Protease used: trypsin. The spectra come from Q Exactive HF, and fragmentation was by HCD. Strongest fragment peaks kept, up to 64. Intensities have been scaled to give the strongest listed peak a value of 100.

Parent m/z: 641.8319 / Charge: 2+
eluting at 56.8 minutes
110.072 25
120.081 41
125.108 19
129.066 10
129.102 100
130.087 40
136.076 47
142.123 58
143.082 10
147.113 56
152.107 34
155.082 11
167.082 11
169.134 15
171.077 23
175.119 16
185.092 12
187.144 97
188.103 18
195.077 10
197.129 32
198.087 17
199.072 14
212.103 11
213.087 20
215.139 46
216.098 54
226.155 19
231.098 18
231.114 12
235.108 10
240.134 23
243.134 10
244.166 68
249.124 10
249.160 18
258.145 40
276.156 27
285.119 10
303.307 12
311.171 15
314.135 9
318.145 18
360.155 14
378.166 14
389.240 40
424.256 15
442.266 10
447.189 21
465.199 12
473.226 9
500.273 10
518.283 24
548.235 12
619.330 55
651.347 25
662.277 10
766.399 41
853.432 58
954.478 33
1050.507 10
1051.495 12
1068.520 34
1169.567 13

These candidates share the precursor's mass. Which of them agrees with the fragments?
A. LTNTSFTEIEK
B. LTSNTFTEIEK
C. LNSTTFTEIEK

A
Count of matched b and y ions: 11 for A, 9 for B and 7 for C.

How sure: 0.99
Matched peaks: 120.081 = imm. F, 129.102 = y1-H2O, 130.087 = y1-NH3, 147.113 = y1, 187.144 = a2, 188.103 = int. TN-CO, 197.129 = b2-H2O, 198.087 = int. TN-H2O, 213.087 = int. TE-H2O, 215.139 = b2, 216.098 = int. TN, 231.098 = int. TE, 231.114 = int. FT-H2O, 235.108 = int. SF, 243.134 = int. EI, 249.124 = int. FT, 258.145 = y2-H2O, 276.156 = y2, 311.171 = b3-H2O, 360.155 = int. FTE-H2O, 378.166 = int. FTE, 389.240 = y3, 465.199 = int. SFTE, 473.226 = int. TEIE, 500.273 = y4-H2O, 518.283 = y4, 619.330 = y5, 766.399 = y6, 853.432 = y7, 954.478 = y8, 1050.507 = y9-H2O, 1051.495 = y9-NH3, 1068.520 = y9, 1169.567 = y10